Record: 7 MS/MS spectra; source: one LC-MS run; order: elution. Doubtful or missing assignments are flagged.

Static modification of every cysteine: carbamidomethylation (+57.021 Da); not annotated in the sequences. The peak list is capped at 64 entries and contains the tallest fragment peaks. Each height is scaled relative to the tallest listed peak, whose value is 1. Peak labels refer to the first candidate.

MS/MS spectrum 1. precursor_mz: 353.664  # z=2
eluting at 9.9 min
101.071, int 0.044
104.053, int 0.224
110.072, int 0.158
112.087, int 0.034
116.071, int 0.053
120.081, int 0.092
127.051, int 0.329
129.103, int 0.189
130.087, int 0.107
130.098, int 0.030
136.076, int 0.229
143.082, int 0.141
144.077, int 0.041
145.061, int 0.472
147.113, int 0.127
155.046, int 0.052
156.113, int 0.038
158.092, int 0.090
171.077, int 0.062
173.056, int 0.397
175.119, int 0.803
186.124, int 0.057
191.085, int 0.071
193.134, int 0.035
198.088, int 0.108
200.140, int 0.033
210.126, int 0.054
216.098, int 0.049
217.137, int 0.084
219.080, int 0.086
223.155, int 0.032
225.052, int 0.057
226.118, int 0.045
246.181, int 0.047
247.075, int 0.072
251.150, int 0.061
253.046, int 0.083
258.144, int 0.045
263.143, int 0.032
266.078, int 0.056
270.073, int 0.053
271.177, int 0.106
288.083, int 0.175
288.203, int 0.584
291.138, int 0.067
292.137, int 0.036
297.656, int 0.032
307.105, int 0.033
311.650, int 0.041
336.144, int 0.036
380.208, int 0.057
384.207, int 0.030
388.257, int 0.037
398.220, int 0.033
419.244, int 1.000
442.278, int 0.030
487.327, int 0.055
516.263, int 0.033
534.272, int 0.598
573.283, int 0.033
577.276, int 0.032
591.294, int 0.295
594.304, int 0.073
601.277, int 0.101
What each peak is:
| m/z | ion |
|---|---|
| 129.103 | y1-H2O |
| 143.082 | b2 |
| 147.113 | y1 |
| 130.087 | y1-NH3 |
| 186.124 | y2-H2O |
| 258.144 | y3-NH3 |
Sequences that fit:
1. AAECAGK - 30%
2. DGSGGWK - 5%

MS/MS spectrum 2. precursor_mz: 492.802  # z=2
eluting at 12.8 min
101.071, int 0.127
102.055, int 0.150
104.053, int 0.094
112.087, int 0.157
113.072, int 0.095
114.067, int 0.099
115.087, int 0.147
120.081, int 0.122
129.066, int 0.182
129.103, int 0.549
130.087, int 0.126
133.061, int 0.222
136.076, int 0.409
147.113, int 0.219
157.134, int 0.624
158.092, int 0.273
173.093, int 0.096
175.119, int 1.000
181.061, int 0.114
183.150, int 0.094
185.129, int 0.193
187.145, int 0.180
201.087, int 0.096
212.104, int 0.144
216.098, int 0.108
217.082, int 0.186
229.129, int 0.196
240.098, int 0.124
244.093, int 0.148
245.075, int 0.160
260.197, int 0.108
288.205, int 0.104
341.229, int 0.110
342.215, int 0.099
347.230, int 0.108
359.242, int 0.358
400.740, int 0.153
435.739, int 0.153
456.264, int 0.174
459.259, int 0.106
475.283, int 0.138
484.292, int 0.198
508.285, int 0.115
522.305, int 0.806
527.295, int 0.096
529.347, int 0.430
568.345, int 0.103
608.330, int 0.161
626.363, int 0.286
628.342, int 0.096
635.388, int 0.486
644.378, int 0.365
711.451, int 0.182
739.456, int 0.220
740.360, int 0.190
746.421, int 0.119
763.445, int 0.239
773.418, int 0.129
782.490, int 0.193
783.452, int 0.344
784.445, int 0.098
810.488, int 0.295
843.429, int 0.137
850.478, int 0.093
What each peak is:
| m/z | ion |
|---|---|
| 175.119 | y1 |
| 157.134 | a2 |
| 529.347 | y5 |
| 644.378 | y6 |
| 359.242 | y3 |
| 783.452 | y7-NH3 |
| 810.488 | b8 |
| 626.363 | b6 |
| 158.092 | y1-NH3 |
| 739.456 | b7 |
| 484.292 | precursor-NH3^2 |
| 229.129 | y2-NH3 |
| 185.129 | b2 |
| 782.490 | a8 |
| 711.451 | a7 |
| 456.264 | b4 |
| 112.087 | Imm-R-NH3 |
| 400.740 | y7^2 |
| 341.229 | b3 |
| 342.215 | y3-NH3 |
Sequences that fit:
1. AIRDGLLAR - 99%
Theoretical neutral mass: 983.5876 Da | Intensity explained: 44% | Stretches of unproven order: A1-I2, G5-L6

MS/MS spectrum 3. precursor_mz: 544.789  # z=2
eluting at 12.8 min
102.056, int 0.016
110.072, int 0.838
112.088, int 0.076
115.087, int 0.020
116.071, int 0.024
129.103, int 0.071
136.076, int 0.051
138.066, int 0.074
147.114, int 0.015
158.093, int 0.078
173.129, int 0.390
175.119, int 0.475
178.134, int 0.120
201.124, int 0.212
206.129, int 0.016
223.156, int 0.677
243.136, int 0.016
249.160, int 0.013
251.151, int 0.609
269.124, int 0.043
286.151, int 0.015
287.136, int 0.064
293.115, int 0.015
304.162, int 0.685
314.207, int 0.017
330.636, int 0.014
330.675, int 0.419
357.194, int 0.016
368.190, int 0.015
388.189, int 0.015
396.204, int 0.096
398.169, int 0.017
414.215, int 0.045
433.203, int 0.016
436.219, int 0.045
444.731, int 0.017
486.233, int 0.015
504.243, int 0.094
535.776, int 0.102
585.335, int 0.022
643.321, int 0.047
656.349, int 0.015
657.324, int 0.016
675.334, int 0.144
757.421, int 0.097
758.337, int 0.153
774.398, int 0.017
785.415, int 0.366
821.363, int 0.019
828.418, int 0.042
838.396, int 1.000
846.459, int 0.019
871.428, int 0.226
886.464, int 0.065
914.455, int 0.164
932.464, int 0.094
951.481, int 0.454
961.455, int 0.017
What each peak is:
| m/z | ion |
|---|---|
| 304.162 | y2 |
| 175.119 | y1 |
| 330.675 | y5^2 |
| 173.129 | a2 |
| 785.415 | b7 |
| 871.428 | y7-NH3 |
| 201.124 | b2 |
| 914.455 | b8 |
| 758.337 | y6-NH3 |
| 757.421 | a7 |
| 504.243 | y4 |
| 158.093 | y1-NH3 |
| 112.088 | Imm-R-NH3 |
| 886.464 | a8 |
| 287.136 | y2-NH3 |
| 643.321 | y5-NH3 |
| 436.219 | y7-NH3^2 |
| 585.335 | b5 |
| 444.731 | y7^2 |
| 314.207 | b3 |
| 102.056 | Imm-E |
| 433.203 | y3 |
| 388.189 | y6^2 |
| 486.233 | y4-H2O |
| 286.151 | y2-H2O |
Sequences that fit:
1. SLLDRAEER - 99%
Theoretical neutral mass: 1087.5622 Da | Intensity explained: 44% | Stretches of unproven order: S1-L2
Further peaks fit a co-eluting peptide: HLYELEER, 2+, precursor 544.77. Ions: b2 251.151, b3 414.215, y5 675.334, y6 838.396, y7 951.481

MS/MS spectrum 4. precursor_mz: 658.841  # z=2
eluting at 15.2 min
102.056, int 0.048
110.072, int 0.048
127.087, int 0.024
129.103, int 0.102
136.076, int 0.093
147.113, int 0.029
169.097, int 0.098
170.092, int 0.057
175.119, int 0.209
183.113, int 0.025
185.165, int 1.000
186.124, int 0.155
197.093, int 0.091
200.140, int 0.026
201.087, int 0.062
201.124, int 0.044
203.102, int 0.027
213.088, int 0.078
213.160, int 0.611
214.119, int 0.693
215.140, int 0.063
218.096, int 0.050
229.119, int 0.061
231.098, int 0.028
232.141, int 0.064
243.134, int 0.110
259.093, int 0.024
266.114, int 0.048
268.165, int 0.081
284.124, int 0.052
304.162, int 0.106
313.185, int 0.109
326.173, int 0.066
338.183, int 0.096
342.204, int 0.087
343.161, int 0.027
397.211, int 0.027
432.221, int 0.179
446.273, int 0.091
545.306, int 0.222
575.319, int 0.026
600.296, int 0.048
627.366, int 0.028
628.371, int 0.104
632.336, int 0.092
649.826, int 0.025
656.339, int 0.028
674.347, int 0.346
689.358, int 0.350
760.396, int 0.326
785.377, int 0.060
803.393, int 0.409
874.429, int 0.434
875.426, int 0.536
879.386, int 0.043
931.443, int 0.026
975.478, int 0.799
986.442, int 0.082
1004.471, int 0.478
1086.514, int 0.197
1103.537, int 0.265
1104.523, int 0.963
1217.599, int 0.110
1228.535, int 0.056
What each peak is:
| m/z | ion |
|---|---|
| 185.165 | a2 |
| 1104.523 | y9 |
| 975.478 | y8 |
| 213.160 | b2 |
| 874.429 | y7 |
| 803.393 | y6 |
| 674.347 | y5 |
| 545.306 | y4 |
| 175.119 | y1 |
| 1086.514 | y9-H2O |
| 432.221 | y3 |
| 243.134 | internal LE |
| 1217.599 | y10 |
| 304.162 | y2 |
| 342.204 | b3 |
| 213.088 | internal ET-H2O |
| 215.140 | internal LE-CO |
| 201.087 | internal AE |
| 785.377 | y6-H2O |
| 102.056 | Imm-E |
| 600.296 | y10-H2O^2 |
| 656.339 | y5-H2O |
| 231.098 | internal ET |
| 203.102 | internal ET-CO |
| 259.093 | internal EE |
Sequences that fit:
1. VLETAEEIQER - 99%
Theoretical neutral mass: 1315.6620 Da | Intensity explained: 57% | Stretches of unproven order: none

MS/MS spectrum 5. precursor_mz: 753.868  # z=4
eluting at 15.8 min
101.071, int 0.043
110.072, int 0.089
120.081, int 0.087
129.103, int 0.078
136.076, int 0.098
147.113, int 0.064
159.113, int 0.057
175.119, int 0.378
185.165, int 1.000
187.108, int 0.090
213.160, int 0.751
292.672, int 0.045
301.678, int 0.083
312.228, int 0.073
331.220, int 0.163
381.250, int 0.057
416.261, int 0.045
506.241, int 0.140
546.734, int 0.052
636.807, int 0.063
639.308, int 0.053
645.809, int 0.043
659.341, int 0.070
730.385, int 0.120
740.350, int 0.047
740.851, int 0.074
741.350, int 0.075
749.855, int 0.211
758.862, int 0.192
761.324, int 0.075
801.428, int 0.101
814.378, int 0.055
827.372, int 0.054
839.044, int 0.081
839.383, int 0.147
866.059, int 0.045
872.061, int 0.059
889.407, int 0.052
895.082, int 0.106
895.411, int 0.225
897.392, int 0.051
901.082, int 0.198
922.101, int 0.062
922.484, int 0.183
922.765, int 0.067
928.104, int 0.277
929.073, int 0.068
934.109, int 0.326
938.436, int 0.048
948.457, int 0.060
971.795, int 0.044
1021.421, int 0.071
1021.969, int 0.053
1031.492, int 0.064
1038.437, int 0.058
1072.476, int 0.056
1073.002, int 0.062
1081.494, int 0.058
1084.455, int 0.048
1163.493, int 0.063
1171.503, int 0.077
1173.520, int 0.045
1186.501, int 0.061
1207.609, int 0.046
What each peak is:
| m/z | ion |
|---|---|
| 185.165 | a2 |
| 213.160 | b2 |
| 175.119 | y1 |
| 934.109 | y24^3 |
| 749.855 | y13-H2O^2 |
| 901.082 | y23^3 |
| 758.862 | y13^2 |
| 331.220 | y2 |
| 839.383 | y21^3 13C |
| 506.241 | y13^3 |
| 187.108 | internal VS |
| 110.072 | Imm-H |
| 301.678 | y4^2 |
| 839.044 | y21^3 |
| 312.228 | b3 |
| 636.807 | y11-H2O^2 |
| 872.061 | y22^3 |
| 1081.494 | y18^2 |
| 381.250 | b4-H2O |
| 159.113 | internal VS-CO |
| 814.378 | y14-NH3^2 |
| 1021.969 | y17-H2O^2 |
| 292.672 | y4-H2O^2 |
| 971.795 | y25^3 |
| 101.071 | Imm-Q |
| 645.809 | y11^2 |
Sequences that fit:
1. VLVSVSEHTWTEQPEAESSQADRDRR - 90%
Theoretical neutral mass: 3011.4333 Da | Intensity explained: 60% | Stretches of unproven order: S6-H8, T9-Q13, P14-E15, A16-D22, R23-D24

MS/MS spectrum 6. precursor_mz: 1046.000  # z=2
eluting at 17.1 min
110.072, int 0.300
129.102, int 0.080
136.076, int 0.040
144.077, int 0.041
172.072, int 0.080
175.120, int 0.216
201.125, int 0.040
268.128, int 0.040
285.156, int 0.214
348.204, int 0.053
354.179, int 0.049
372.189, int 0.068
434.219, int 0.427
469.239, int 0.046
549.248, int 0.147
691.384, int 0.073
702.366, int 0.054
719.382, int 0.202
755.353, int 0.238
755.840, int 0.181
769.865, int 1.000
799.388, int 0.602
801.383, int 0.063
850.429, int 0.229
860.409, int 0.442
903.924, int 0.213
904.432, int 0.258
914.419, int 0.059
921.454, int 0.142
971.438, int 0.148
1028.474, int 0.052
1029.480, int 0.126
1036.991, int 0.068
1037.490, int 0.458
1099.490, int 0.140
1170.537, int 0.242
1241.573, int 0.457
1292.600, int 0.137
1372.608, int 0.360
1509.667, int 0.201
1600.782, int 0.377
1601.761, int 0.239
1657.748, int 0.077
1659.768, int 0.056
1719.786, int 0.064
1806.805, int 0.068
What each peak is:
| m/z | ion |
|---|---|
| 799.388 | y6 |
| 1037.490 | precursor-NH3^2 |
| 1241.573 | y11 |
| 860.409 | y15^2 |
| 434.219 | y3 |
| 1372.608 | y12 |
| 110.072 | Imm-H |
| 904.432 | b9-NH3 |
| 1170.537 | y10 |
| 755.353 | y13^2 |
| 850.429 | b8 |
| 175.120 | y1 |
| 285.156 | b3 |
| 903.924 | y16^2 |
| 719.382 | b7 |
| 1509.667 | y13 |
| 971.438 | y8 |
| 549.248 | y4 |
| 921.454 | b9 |
| 1099.490 | y9 |
| 1292.600 | b13 |
| 172.072 | b2 |
| 1657.748 | b16 |
| 691.384 | a7 |
| 1036.991 | precursor-H2O^2 |
| 372.189 | b4 |
| 1719.786 | y15 |
| 914.419 | y7 |
| 702.366 | b7-NH3 |
| 348.204 | internal PIH |
| 354.179 | b4-H2O |
| 469.239 | b5 |
| 144.077 | a2 |
| 201.125 | internal LS |
| 268.128 | b3-NH3 |
Sequences that fit:
1. NGLSPIHMAAQGDHLDCVR - 99%
Theoretical neutral mass: 2089.9786 Da | Intensity explained: 74% | Stretches of unproven order: N1-G2, H14-L15, C17-V18

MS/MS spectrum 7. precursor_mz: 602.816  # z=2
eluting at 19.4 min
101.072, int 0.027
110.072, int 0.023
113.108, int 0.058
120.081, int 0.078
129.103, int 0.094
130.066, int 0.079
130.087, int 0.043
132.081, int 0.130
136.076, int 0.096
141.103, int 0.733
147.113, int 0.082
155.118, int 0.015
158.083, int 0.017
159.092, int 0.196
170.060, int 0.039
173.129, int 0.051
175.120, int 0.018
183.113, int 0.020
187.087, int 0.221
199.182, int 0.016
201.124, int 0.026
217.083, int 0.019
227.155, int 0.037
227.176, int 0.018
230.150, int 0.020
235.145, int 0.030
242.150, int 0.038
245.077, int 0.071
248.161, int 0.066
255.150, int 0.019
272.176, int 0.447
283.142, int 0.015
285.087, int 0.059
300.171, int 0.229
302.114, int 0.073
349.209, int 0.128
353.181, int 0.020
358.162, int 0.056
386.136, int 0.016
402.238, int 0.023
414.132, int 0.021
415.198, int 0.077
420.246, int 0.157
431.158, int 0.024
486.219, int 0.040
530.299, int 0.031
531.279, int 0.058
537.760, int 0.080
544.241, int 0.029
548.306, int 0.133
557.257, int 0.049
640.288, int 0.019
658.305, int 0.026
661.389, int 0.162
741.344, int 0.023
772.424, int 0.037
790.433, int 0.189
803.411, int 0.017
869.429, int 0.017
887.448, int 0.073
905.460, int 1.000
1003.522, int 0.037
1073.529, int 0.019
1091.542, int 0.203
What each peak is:
| m/z | ion |
|---|---|
| 905.460 | y8 |
| 272.176 | a2 |
| 300.171 | b2 |
| 1091.542 | y9 |
| 159.092 | Imm-W |
| 790.433 | y7 |
| 661.389 | y6 |
| 420.246 | y4 |
| 548.306 | y5 |
| 349.209 | y3 |
| 129.103 | y1-H2O |
| 147.113 | y1 |
| 537.760 | y9-NH3^2 |
| 415.198 | b3 |
| 887.448 | y8-H2O |
| 302.114 | internal WD |
| 245.077 | internal DE |
| 248.161 | y2 |
| 531.279 | y5-NH3 |
| 358.162 | internal DEL |
| 130.087 | y1-NH3 |
| 486.219 | internal DELQ |
| 242.150 | internal LQ |
| 772.424 | y7-H2O |
| 530.299 | y5-H2O |
| 544.241 | b4 |
| 101.072 | Imm-Q |
| 431.158 | internal WDE |
| 402.238 | y4-H2O |
| 230.150 | y2-H2O |
| 1073.529 | y9-H2O |
| 217.083 | internal DE-CO |
Sequences that fit:
1. LWDELQATTK - 99%
Theoretical neutral mass: 1203.6136 Da | Intensity explained: 66% | Stretches of unproven order: none

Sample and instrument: Proteins were proteolysed with trypsin. The instrument in this experiment was Q Exactive Plus.